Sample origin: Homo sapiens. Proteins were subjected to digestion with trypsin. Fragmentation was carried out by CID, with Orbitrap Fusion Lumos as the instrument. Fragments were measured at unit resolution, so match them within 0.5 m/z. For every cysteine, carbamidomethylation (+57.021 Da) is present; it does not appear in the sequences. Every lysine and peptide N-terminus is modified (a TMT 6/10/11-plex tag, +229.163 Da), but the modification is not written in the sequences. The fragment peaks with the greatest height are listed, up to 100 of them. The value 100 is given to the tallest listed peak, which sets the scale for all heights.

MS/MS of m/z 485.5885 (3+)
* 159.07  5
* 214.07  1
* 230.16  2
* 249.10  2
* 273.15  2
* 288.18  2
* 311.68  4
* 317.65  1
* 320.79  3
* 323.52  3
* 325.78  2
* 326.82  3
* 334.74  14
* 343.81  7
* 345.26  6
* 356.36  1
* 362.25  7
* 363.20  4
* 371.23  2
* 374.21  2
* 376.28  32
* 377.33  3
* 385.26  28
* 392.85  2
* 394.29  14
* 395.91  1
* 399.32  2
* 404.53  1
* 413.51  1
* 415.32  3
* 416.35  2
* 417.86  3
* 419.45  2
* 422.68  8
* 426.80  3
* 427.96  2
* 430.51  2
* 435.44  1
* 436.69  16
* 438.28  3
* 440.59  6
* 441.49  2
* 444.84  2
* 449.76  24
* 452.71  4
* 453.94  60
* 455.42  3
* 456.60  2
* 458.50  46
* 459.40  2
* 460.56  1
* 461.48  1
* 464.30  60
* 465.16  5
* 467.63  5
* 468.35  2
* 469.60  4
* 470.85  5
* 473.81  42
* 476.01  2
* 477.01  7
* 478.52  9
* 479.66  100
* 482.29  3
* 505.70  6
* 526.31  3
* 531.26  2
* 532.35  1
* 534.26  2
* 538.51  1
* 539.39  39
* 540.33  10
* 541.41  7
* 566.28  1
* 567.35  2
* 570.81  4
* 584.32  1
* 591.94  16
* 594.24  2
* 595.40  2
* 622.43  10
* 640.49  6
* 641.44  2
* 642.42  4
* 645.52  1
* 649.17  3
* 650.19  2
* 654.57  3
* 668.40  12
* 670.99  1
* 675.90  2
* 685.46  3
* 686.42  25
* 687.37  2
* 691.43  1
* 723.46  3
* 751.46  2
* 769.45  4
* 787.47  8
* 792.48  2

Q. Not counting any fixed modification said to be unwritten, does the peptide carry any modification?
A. Yes, the peptide carries oxidation on M5.

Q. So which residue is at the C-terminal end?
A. Lysine, i.e. K.

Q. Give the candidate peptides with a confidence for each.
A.
1. DHWTM[Oxidation]YK, confident

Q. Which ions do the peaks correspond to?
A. 159.07: Imm-W, 334.74: b3 2+, 345.26: b1, 376.28: y1, 377.33: y1 isotope, 385.26: b4 2+ or y4-H2O 2+, 394.29: y4 2+, 449.76: b5-H2O 2+, 458.50: b5 2+, 464.30: b2-H2O, 465.16: b2-H2O isotope, 478.52: y5-H2O 2+, 479.66: prec-H2O 3+, 482.29: b2, 539.39: y2, 668.40: b3, 686.42: y3, 687.37: y3 isotope, 769.45: b4, 787.47: y4

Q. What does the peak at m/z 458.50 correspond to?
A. At m/z 458.50: b5 2+, corresponding to the first 5 residues (DHWTM), charge 2+.

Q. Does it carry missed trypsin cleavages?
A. Count: 0.

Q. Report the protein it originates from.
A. WASH complex subunit 4 (WASHC4, Q2M389), residues 215 to 221.

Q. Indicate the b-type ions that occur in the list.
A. b1, b2, b3, b4 and b5.